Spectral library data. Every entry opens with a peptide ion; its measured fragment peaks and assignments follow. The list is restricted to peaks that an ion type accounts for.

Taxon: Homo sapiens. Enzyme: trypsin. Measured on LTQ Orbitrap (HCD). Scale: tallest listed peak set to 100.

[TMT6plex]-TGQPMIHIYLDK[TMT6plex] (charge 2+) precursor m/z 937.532
110.07 ... 23.2 = immonium H,
230.17 ... 100.0 = cleaved tag,
331.22 ... 12.5 = b1,
376.28 ... 54.7 = y1,
388.24 ... 25.7 = b2,
488.30 ... 30.5 = a3,
491.30 ... 12.3 = y2,
516.30 ... 43.1 = b3,
604.39 ... 16.1 = y3,
716.39 ... 13.3 = a5,
744.39 ... 38.0 = b5,
767.45 ... 29.4 = y4,
829.48 ... 16.9 = a6,
857.48 ... 27.5 = b6,
880.53 ... 12.3 = y5,
994.53 ... 21.4 = b7,
1017.59 ... 15.4 = y6
Estimated confidence: secure